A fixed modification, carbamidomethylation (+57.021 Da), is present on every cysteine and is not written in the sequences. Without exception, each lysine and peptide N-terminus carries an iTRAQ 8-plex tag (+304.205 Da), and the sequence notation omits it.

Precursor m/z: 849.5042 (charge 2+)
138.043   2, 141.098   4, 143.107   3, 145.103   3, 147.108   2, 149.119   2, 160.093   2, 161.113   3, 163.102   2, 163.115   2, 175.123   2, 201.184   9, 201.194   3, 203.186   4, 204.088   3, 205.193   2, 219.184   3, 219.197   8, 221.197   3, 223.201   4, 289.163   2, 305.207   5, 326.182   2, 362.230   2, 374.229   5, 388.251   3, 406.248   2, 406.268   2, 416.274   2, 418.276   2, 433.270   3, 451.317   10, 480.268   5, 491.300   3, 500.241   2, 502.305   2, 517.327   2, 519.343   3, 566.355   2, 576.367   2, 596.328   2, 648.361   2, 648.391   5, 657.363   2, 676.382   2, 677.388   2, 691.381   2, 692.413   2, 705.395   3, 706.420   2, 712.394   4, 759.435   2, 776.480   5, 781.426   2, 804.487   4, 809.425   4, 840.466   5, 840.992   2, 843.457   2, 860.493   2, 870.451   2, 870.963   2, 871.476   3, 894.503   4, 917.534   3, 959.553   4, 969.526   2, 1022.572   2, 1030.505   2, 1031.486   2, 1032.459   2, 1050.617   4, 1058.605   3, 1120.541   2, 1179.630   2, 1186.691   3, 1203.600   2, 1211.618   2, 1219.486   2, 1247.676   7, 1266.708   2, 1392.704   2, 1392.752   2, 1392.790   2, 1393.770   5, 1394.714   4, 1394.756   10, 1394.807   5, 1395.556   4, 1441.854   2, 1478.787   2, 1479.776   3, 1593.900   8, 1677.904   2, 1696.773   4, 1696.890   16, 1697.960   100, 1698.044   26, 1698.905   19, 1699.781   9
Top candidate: TLEGVISQDK
Estimated confidence: probable
Modifications: only the fixed ones
Molecular formula: C60[13C]14H128N18[15N]2O24
Theoretical neutral mass: 1696.9821 Da
Error: +6.9 ppm
Intensity explained: 13%
Cleavages seen: 8 of 9
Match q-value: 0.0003
Neutral mass: 1696.994 Da
Fragment annotation:
406.268: b1
451.317: y1
519.343: b2
566.355: y2
648.391: b3
676.382: y3-H2O
677.388: y3-NH3
705.395: b4
776.480: a5
781.426: y4
804.487: b5
840.992: precursor-NH3++
894.503: y5
1050.617: y7
1179.630: y8
1247.676: b9

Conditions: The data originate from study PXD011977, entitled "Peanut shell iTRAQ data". The sample derives from Arachis hypogaea. Sample conditions: run type: fraction series; material: shell; extract: high-pH reversed-phase peptide fraction; itraq channels: mixed treatment conditions. The enzyme used for digestion was trypsin. These spectra were measured on TripleTOF 5600.